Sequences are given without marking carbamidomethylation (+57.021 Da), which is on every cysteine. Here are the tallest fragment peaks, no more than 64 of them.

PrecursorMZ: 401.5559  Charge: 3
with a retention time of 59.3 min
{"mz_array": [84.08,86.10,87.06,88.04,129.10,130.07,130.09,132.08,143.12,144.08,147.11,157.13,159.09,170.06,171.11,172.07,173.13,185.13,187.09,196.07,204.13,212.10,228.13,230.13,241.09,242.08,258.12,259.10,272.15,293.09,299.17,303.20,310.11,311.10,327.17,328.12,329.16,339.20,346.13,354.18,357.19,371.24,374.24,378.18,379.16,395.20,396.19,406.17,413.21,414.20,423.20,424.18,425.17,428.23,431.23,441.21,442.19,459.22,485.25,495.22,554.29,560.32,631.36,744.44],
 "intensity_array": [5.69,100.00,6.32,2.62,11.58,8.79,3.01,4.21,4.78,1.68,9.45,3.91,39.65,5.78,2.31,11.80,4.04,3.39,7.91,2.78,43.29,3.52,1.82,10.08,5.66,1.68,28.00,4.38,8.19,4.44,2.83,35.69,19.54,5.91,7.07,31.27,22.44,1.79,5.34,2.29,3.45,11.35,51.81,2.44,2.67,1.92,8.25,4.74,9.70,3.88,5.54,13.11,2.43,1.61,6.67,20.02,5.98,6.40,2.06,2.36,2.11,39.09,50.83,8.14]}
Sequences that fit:
  NGSSIIAWAVGK (very high, 99%)
Mods: none | Chemical formula: C54H87N15O16 | Monoisotopic mass: 1201.6455 Da | Error: +0.3 ppm | Matched intensity: 80% | Cleavages seen: 10 of 11 | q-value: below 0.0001 | Protein match: Vacuolar aminopeptidase 1 (SMACR_04402, A0A8S8ZKZ4) | Position in protein: 115-126 | Order not shown by the fragments: N1-G2
Peaks accounted for:
147.11,y1
204.13,y2
303.20,y3
374.24,y4
560.32,y5
631.36,y6
744.44,y7
172.07,b2
259.10,b3
346.13,b4
459.22,b5
129.10,y1-H2O
130.09,y1-NH3
272.15,y5-NH3 2+
241.09,b3-H2O
242.08,b3-NH3
328.12,b4-H2O
441.21,b5-H2O
442.19,b5-NH3
554.29,b6-H2O
87.06,a1
144.08,a2
431.23,a5
143.12,int AV-CO
157.13,int IA-CO
171.11,int AV
185.13,int IA
228.13,int AVG
230.13,int AW-CO
258.12,int AW
329.16,int AWA
357.19,int WAV
428.23,int AWAV
84.08,immonium K-NH3
86.10,immonium L/I
159.09,immonium W

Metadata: Origin (species): Sordaria macrospora. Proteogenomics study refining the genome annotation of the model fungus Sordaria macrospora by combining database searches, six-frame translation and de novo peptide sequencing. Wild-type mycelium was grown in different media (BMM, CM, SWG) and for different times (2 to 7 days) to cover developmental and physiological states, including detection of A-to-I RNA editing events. Protein cleavage by trypsin.